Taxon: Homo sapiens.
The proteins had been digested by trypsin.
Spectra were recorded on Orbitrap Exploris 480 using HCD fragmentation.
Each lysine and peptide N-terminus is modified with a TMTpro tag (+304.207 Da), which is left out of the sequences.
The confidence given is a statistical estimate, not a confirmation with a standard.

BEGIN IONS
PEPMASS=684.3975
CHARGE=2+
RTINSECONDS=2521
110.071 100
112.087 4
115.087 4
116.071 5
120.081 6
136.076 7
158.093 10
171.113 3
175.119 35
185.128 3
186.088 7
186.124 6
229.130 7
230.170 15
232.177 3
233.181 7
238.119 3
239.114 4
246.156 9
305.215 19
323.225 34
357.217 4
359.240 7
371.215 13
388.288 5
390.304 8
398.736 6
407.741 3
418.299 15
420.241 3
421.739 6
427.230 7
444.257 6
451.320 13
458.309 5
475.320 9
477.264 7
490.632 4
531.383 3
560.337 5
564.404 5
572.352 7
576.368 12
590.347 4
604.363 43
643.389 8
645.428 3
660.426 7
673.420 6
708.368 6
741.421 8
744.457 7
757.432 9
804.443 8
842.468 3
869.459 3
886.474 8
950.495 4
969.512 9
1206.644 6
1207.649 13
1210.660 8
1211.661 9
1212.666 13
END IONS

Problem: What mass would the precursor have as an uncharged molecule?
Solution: From (m/z − 1.00728) × 2 we get 1366.780 Da.

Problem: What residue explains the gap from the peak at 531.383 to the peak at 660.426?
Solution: gap=129.043; residue=glutamate (E); residue mass=129.043

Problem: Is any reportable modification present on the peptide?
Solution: No modification to report.

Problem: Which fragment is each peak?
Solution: y1 175.119, cleaved tag 305.215, b1 418.299, y1-NH3 158.093, y2 246.156, a1 390.304, Y immonium 136.076, b3 660.426, y4-NH3 427.230, y2-NH3 229.130, y6 708.368, y4 444.257, R-NH3 immonium 112.087, y8 950.495, b2 531.383

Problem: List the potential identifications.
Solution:
1) LLEYTPTAR (very high)